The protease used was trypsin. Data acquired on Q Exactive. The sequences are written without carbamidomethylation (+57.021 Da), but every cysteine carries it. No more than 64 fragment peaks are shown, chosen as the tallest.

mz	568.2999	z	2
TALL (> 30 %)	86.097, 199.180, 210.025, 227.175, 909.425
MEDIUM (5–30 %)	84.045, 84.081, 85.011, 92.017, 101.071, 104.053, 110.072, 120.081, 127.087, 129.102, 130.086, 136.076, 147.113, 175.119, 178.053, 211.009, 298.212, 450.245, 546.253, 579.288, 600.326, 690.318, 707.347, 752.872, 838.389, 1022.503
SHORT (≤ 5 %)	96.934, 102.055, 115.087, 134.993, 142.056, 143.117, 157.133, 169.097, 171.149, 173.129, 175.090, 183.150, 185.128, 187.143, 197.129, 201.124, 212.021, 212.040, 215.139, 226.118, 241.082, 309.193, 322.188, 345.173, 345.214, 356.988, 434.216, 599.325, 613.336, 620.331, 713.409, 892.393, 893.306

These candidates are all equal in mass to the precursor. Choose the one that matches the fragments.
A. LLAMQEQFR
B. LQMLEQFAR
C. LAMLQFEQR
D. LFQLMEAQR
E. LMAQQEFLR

The answer is A. Compare the matched b and y ions: 10 for A, 2 for B, 5 for C, 2 for D and 2 for E.

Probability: 0.99
Fragment assignments:
| m/z | ion |
|---|---|
| 84.045 | imm E-H2O |
| 86.097 | imm L/I |
| 101.071 | imm Q |
| 102.055 | imm E |
| 104.053 | imm M |
| 120.081 | imm F |
| 157.133 | int(LA-CO) |
| 175.119 | y1 |
| 185.128 | int(LA) |
| 199.180 | a2 |
| 227.175 | b2 |
| 298.212 | b3 |
| 322.188 | y2 |
| 345.173 | y5-H2O^2 |
| 450.245 | y3 |
| 579.288 | y4 |
| 690.318 | y5-NH3 |
| 707.347 | y5 |
| 838.389 | y6 |
| 892.393 | y7-NH3 |
| 909.425 | y7 |
| 1022.503 | y8 |